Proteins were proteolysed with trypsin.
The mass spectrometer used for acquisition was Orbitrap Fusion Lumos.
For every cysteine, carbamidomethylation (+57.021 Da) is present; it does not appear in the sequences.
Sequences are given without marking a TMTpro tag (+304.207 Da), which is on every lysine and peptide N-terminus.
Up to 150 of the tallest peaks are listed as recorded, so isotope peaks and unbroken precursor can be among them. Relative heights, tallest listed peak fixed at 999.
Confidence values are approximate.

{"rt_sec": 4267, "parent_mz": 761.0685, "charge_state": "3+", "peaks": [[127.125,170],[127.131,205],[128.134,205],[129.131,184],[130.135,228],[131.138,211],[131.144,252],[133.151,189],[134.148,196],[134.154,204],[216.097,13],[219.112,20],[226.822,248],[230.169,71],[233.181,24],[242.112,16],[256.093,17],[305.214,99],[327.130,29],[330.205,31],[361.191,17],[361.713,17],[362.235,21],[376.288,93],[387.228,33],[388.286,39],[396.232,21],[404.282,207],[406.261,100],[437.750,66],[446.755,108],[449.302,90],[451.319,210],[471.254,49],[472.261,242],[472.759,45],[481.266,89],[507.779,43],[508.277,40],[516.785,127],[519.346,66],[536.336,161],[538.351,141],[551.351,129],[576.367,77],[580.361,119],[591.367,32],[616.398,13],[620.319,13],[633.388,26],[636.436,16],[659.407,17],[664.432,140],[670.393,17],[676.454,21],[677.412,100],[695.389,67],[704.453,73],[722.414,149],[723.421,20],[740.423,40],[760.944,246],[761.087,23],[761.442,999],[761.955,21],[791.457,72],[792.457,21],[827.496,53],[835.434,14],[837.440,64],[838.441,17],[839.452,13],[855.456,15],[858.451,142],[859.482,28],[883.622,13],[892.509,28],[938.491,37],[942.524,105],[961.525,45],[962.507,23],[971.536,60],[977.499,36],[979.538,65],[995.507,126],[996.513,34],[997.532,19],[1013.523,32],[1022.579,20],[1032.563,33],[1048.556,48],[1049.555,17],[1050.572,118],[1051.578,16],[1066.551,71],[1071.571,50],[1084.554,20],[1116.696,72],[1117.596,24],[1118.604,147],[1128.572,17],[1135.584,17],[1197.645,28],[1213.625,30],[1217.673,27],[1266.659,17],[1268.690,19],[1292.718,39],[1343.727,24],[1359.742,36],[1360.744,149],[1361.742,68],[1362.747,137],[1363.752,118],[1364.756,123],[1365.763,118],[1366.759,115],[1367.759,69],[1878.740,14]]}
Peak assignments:
y1 451.319
y2 538.351
y3 740.423
y4 855.456
y6 1013.523
y7 1084.554
b1 406.261
b2 519.346
b3 576.367
b4 677.412
b5 791.457
b6 892.509
b7 979.538
b8 1050.572
b9 1197.645
b10 1268.690
y3-H2O 722.414
y3-H2O²⁺ 361.713
y4-H2O 837.440
y6-H2O 995.507
y7-H2O 1066.551
y8-H2O 1213.625
b4-H2O 659.407
b7-H2O 961.525
b7-NH3 962.507
b8-H2O 1032.563
a8 1022.579
intact tag 305.214
reporter ion 127.125
reporter ion 127.131
reporter ion 128.134
reporter ion 129.131
reporter ion 130.135
reporter ion 131.138
reporter ion 131.144
reporter ion 133.151
reporter ion 134.148
reporter ion 134.154
y3-H2O+i 723.421
b5+i 792.457
y4-H2O+i 838.441
y6-H2O+i 996.513
b8+i 1051.578
Putative peptide: TLGTNTSAFAGTDW[Oxidation]SK, probability 90%
Chemical formula: C88[13C]14H159N21[15N]4O33; Cleavages seen: 14 of 15; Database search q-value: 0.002; From protein: Uncharacterized protein (Bd2726, Q6MJP4); Residues: 707-722; Taxon: Bdellovibrio bacteriovorus; Precursor neutral mass: 2280.184 Da; Stretches of unproven order: G11-T12